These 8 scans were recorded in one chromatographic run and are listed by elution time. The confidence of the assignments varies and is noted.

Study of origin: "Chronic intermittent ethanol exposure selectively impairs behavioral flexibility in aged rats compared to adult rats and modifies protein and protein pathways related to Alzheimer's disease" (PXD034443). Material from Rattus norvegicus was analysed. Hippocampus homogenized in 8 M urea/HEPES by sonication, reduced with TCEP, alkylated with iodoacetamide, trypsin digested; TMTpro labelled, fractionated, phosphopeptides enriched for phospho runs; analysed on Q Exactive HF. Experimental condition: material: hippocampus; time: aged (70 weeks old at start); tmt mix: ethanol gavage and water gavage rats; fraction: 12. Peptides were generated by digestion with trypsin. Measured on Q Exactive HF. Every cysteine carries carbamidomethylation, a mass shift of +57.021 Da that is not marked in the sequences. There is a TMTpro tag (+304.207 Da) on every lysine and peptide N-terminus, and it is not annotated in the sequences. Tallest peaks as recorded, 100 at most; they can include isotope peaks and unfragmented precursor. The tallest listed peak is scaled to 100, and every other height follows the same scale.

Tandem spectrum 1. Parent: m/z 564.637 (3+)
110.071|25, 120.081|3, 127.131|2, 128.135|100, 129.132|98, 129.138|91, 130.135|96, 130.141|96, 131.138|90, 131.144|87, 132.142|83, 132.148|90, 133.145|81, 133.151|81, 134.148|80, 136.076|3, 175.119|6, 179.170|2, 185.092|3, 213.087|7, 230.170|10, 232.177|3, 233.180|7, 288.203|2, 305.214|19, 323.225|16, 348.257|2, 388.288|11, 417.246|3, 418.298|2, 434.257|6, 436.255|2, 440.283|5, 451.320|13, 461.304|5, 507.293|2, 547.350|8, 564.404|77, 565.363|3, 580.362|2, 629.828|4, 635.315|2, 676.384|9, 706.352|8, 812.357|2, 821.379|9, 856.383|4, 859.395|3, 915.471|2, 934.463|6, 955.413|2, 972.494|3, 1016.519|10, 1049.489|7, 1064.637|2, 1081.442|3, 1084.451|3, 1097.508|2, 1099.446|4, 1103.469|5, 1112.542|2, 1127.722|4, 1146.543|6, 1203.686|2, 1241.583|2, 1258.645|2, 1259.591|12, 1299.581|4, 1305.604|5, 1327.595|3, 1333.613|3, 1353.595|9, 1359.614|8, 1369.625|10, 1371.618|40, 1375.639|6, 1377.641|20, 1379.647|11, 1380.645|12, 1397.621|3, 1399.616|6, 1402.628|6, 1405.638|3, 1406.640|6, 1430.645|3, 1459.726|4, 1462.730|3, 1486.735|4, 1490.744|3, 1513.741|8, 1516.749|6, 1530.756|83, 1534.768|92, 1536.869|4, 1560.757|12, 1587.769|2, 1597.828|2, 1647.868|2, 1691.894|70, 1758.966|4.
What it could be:
* ELETPSEEK with a sodium ion in place of a proton (+21.982 Da); the site is not settled: 0.40
* none of these: 0.60
Measured neutral mass: 1690.889 Da
Peak identities: reporter = 127.131 | reporter = 128.135 | reporter = 129.132 | reporter = 129.138 | reporter = 130.135 | reporter = 130.141 | reporter = 131.138 | reporter = 131.144 | reporter = 132.142 | reporter = 132.148 | reporter = 133.145 | reporter = 133.151 | reporter = 134.148 | intact tag = 305.214 | b1 = 434.257 | y1 = 451.320 | y2 = 580.362 | y8++ = 629.828 | b3 = 676.384 | y5 = 915.471 | y6 = 1016.519 | b7 = 1112.542 | b8 = 1241.583 | y8 = 1258.645 | p = 1691.894

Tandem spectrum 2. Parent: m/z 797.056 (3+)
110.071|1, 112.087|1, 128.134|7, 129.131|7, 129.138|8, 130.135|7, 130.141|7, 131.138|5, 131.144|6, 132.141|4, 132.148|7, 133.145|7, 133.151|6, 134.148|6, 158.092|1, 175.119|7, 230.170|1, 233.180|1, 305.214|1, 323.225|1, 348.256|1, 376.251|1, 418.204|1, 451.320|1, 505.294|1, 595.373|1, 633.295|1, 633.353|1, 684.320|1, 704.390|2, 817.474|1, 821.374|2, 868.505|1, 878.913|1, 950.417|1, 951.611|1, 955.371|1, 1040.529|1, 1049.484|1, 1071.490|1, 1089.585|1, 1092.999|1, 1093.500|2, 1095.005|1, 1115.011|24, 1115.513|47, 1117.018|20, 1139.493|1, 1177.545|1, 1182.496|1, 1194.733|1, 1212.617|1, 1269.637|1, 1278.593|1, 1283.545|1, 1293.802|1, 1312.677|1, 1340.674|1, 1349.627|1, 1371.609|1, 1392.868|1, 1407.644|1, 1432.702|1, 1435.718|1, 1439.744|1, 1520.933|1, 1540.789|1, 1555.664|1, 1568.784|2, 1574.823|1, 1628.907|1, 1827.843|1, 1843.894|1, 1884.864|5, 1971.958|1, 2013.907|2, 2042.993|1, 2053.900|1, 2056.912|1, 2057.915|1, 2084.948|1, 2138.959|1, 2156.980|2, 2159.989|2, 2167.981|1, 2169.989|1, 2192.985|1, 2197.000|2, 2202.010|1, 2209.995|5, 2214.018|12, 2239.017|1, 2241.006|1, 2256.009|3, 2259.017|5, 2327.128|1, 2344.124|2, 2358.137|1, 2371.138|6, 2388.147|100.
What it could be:
* AEGAALSNATGAVESTSQAGDR with a sodium ion in place of a proton (+21.982 Da) (unlocalised): 0.40
* none of these: 0.60
Measured neutral mass: 2388.146 Da
Peak identities: immonium R-NH3 = 112.087 | reporter = 128.134 | reporter = 129.131 | reporter = 129.138 | reporter = 130.135 | reporter = 130.141 | reporter = 131.138 | reporter = 131.144 | reporter = 132.141 | reporter = 132.148 | reporter = 133.145 | reporter = 133.151 | reporter = 134.148 | y1-NH3 = 158.092 | y1 = 175.119 | intact tag = 305.214 | a1 = 348.256 | b1 = 376.251 | y4 = 418.204 | b2 = 505.294 | y6 = 633.295 | b4 = 633.353 | b5 = 704.390 | b6 = 817.474 | y8 = 821.374 | y18++ = 878.913 | y9-NH3 = 955.371 | b9 = 1089.585 | y12-NH3 = 1182.496 | y13-NH3 = 1283.545 | y14 = 1371.609 | a14 = 1540.789 | y16-NH3 = 1555.664 | b14 = 1568.784 | y19 = 1827.843 | b17 = 1843.894 | y20 = 1884.864 | b18 = 1971.958 | y21 = 2013.907 | b19 = 2042.993

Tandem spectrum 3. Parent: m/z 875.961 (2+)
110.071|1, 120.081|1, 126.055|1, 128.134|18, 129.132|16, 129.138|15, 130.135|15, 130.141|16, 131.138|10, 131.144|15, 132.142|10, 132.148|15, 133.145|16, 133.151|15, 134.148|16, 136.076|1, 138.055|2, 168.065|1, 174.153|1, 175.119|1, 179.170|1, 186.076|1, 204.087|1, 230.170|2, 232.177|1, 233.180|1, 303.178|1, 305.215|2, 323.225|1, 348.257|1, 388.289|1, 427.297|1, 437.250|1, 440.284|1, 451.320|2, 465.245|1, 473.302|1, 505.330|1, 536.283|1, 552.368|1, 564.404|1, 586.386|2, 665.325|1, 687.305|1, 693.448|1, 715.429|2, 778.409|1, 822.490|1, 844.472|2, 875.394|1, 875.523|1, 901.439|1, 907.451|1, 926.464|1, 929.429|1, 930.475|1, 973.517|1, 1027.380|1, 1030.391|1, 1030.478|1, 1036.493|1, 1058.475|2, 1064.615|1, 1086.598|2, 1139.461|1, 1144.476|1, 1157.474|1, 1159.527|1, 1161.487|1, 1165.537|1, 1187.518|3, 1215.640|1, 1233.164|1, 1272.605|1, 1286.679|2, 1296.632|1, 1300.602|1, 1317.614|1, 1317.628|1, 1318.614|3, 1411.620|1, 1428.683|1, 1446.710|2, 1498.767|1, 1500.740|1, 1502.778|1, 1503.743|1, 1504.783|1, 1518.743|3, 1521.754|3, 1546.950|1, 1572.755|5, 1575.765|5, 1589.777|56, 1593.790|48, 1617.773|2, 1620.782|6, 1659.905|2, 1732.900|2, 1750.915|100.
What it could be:
* CAELEEELK with a sodium ion in place of a proton (+21.982 Da) (unlocalised): 0.40
* none of these: 0.60
Measured neutral mass: 1749.907 Da
Peak identities: reporter = 128.134 | reporter = 129.132 | reporter = 129.138 | reporter = 130.135 | reporter = 130.141 | reporter = 131.138 | reporter = 131.144 | reporter = 132.142 | reporter = 132.148 | reporter = 133.145 | reporter = 133.151 | reporter = 134.148 | intact tag = 305.215 | a1 = 437.250 | y1 = 451.320 | b1 = 465.245 | b2 = 536.283 | y2 = 564.404 | b3 = 665.325 | y3 = 715.429 | b4 = 778.409 | y4 = 844.472 | b5 = 907.451 | y5 = 973.517 | b6 = 1036.493 | y6 = 1086.598 | a7 = 1159.527 | b7 = 1187.518 | y7 = 1215.640 | a8 = 1272.605 | y8 = 1286.679 | b8 = 1300.602 | p = 1750.915

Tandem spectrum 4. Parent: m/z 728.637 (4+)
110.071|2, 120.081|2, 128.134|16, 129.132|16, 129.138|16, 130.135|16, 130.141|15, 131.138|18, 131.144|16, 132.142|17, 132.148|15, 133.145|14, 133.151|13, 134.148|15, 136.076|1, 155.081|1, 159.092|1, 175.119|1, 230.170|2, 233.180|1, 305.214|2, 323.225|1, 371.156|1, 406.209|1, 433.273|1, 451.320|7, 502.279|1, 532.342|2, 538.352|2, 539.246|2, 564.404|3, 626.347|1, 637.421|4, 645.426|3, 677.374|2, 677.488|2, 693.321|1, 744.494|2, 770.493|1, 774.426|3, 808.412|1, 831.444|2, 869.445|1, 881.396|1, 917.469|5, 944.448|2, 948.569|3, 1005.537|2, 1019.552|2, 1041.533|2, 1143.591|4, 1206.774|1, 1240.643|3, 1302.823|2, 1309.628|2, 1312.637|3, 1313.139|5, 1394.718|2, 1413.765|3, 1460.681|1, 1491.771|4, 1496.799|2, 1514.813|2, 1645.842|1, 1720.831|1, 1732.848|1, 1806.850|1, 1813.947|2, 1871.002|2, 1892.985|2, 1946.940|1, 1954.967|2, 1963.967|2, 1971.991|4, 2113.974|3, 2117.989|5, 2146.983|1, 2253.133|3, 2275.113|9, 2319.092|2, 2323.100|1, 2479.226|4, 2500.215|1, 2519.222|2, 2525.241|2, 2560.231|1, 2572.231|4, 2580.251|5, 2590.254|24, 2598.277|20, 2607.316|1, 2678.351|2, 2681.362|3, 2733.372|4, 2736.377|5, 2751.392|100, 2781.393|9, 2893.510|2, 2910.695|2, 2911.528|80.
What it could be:
* GAVLVCDMSSNFLSRPVDVSK + a sodium ion in place of a proton (+21.982 Da) (site open): 0.40
* none of these: 0.60
Measured neutral mass: 2910.519 Da
Peak identities: immonium F = 120.081 | reporter = 128.134 | reporter = 129.132 | reporter = 129.138 | reporter = 130.135 | reporter = 130.141 | reporter = 131.138 | reporter = 131.144 | reporter = 132.142 | reporter = 132.148 | reporter = 133.145 | reporter = 133.151 | reporter = 134.148 | intact tag = 305.214 | b2 = 433.273 | y1 = 451.320 | b3 = 532.342 | y2 = 538.352 | y3 = 637.421 | b4 = 645.426 | b5 = 744.494 | y6 = 948.569 | b7 = 1041.533 | b11 = 1460.681 | b13 = 1720.831 | y14 = 1871.002 | b15-NH3 = 1946.940 | b15 = 1963.967 | b18 = 2275.113 | p = 2911.528

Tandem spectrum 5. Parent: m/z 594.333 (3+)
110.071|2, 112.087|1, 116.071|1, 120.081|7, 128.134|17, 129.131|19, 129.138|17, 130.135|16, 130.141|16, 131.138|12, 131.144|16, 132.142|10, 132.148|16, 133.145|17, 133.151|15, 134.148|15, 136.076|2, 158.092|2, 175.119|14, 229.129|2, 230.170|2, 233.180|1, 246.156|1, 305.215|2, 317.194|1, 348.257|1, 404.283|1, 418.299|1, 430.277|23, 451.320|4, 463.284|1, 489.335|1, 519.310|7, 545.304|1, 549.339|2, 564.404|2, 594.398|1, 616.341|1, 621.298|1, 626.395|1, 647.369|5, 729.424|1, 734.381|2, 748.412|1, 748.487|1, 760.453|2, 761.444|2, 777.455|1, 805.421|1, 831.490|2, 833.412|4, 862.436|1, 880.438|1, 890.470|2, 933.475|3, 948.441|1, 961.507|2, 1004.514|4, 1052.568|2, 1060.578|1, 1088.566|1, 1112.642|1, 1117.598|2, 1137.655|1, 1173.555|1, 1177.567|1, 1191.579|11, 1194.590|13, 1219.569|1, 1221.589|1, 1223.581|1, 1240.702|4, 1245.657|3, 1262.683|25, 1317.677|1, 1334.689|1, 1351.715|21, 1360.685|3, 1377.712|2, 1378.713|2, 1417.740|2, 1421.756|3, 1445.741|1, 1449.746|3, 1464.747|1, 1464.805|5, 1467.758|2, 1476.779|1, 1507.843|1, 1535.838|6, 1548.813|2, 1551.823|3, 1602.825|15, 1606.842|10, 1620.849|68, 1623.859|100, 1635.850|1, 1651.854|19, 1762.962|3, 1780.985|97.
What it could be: unassigned
Measured neutral mass: 1779.977 Da

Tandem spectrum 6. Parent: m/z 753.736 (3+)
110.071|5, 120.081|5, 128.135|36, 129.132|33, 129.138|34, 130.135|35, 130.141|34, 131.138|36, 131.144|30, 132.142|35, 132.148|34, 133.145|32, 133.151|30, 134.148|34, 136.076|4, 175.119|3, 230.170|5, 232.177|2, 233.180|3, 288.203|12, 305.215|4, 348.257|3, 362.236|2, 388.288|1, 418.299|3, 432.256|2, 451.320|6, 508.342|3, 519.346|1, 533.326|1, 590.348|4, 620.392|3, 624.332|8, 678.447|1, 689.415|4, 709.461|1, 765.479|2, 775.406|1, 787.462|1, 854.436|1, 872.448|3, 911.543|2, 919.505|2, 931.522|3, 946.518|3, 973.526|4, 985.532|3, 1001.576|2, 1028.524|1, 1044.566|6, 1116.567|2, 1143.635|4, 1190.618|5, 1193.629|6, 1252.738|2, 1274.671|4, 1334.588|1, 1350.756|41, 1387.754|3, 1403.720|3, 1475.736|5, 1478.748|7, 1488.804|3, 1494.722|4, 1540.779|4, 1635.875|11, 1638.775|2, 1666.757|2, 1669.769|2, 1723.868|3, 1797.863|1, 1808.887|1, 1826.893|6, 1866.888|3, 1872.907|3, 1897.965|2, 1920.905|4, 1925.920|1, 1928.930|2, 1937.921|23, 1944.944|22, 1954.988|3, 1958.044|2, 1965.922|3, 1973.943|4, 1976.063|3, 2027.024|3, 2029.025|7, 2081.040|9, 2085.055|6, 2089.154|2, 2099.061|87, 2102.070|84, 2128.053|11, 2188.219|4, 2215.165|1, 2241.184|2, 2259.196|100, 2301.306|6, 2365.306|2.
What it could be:
* GFDFTLMVAGESGLGK plus a sodium ion in place of a proton (+21.982 Da), site not determined: 0.40
* none of these: 0.60
Measured neutral mass: 2258.186 Da
Peak identities: immonium F = 120.081 | reporter = 128.135 | reporter = 129.132 | reporter = 129.138 | reporter = 130.135 | reporter = 130.141 | reporter = 131.138 | reporter = 131.144 | reporter = 132.142 | reporter = 132.148 | reporter = 133.145 | reporter = 133.151 | reporter = 134.148 | intact tag = 305.215 | b1 = 362.236 | y1 = 451.320 | y2 = 508.342 | b3 = 624.332 | y4 = 678.447 | y5 = 765.479 | b5-H2O = 854.436 | b5 = 872.448 | y7 = 973.526 | b6 = 985.532 | y8 = 1044.566 | b7 = 1116.567 | y9 = 1143.635 | y10 = 1274.671 | y11 = 1387.754 | y12 = 1488.804 | b11 = 1494.722 | y13 = 1635.875 | b13 = 1638.775 | b15 = 1808.887 | y15 = 1897.965 | p = 2259.196

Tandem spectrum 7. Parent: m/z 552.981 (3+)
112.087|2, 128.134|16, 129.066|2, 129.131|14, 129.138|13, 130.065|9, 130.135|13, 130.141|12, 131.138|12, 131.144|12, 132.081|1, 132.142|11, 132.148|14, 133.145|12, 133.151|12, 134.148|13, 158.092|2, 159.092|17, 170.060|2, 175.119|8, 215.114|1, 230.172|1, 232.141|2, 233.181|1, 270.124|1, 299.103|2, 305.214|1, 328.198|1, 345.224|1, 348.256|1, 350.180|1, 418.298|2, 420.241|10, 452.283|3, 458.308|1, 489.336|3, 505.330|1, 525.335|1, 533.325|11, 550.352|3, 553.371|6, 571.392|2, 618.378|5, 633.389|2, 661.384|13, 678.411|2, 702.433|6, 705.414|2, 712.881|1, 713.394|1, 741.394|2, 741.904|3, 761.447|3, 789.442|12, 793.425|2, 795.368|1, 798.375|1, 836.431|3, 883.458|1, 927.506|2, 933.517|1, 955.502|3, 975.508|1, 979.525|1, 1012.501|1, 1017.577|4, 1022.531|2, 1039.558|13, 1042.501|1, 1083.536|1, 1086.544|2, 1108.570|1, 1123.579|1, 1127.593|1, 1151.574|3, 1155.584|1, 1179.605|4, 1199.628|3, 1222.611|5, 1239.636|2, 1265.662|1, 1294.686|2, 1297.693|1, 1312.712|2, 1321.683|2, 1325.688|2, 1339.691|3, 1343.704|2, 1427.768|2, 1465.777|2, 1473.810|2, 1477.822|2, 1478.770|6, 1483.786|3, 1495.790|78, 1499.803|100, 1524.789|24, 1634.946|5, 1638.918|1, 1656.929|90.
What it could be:
* IAESVEMLILGR, carrying a sodium ion in place of a proton (+21.982 Da) at an undetermined site: 0.40
* none of these: 0.60
Measured neutral mass: 1655.921 Da
Peak identities: immonium R-NH3 = 112.087 | reporter = 128.134 | reporter = 129.131 | reporter = 129.138 | reporter = 130.135 | reporter = 130.141 | reporter = 131.138 | reporter = 131.144 | reporter = 132.142 | reporter = 132.148 | reporter = 133.145 | reporter = 133.151 | reporter = 134.148 | y1-NH3 = 158.092 | y1 = 175.119 | y2-NH3 = 215.114 | y2 = 232.141 | intact tag = 305.214 | y3-NH3 = 328.198 | y3 = 345.224 | b1 = 418.298 | y4 = 458.308 | b2 = 489.336 | y5 = 571.392 | b3 = 618.378 | y6 = 702.433 | b4 = 705.414 | y7-NH3 = 836.431 | a6 = 927.506 | b6 = 955.502 | y9-NH3 = 1022.531 | y9 = 1039.558 | b7 = 1086.544 | y10-NH3 = 1151.574 | b8 = 1199.628 | y11-NH3 = 1222.611 | y11 = 1239.636 | b9 = 1312.712 | p = 1656.929

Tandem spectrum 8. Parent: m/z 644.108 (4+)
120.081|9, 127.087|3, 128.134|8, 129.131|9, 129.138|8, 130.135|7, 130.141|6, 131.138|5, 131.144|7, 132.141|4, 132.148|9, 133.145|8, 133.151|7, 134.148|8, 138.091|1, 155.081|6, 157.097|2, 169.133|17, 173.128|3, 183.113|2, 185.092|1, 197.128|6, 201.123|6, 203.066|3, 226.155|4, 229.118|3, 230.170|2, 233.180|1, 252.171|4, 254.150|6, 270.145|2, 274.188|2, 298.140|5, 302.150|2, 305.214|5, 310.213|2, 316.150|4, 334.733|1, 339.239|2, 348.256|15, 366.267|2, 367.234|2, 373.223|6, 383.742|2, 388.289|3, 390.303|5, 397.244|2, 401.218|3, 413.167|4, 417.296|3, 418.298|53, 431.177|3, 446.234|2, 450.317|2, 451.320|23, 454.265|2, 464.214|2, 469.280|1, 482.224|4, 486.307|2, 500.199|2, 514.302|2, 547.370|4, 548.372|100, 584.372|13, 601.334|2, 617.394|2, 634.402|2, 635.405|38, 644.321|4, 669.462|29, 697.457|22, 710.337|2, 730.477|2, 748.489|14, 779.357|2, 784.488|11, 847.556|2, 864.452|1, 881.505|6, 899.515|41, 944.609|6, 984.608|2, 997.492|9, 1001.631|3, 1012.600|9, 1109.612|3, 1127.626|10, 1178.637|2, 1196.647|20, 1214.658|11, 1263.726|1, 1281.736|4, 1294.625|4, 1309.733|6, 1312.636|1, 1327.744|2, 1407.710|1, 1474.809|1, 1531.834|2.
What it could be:
* LPS[+79.9663]ISDLDSIFGPVLSPK: 0.95
Chemical formula: C103[13C]14H192N21[15N]4O36P; Matched intensity: 78%; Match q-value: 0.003; Measured neutral mass: 2572.403 Da
Peak identities: immonium F = 120.081 | int(GP-CO) = 127.087 | reporter = 128.134 | reporter = 129.131 | reporter = 129.138 | reporter = 130.135 | reporter = 130.141 | reporter = 131.138 | reporter = 131.144 | reporter = 132.141 | reporter = 132.148 | reporter = 133.145 | reporter = 133.151 | reporter = 134.148 | int(GP) = 155.081 | int(SP-CO) = 157.097 | int(PV-CO) = 169.133 | int(IS-CO) = 173.128 | int(IS-H2O) = 183.113 | int(SP) = 185.092 | int(PV) = 197.128 | int(IS) = 201.123 | int(SD) = 203.066 | int(DL) = 229.118 | int(GPV) = 254.150 | int(ISD-H2O) = 298.140 | int(FGP) = 302.150 | intact tag = 305.214 | int(PVL) = 310.213 | int(ISD) = 316.150 | int(GPVL) = 367.234 | a1 = 390.303 | int(PVLS) = 397.244 | int(FGPV) = 401.218 | b1 = 418.298 | int(SDLD) = 431.177 | y1 = 451.320 | y2 = 548.372 | b3-H3PO4 = 584.372 | y3-H2O = 617.394 | y3 = 635.405 | b4-H3PO4 = 697.457 | y4-H2O = 730.477 | y4 = 748.489 | b5-H3PO4 = 784.488 | y5 = 847.556 | b5-H2O = 864.452 | b6-H3PO4 = 899.515 | y6 = 944.609 | y7-NH3 = 984.608 | b6 = 997.492 | y7 = 1001.631 | b7-H3PO4 = 1012.600 | b8-H3PO4 = 1127.626 | b9-H3PO4 = 1214.658 | b9-H2O = 1294.625 | b9 = 1312.636 | b10-H3PO4 = 1327.744 | b10-H2O = 1407.710 | b11-H3PO4 = 1474.809 | b12-H3PO4 = 1531.834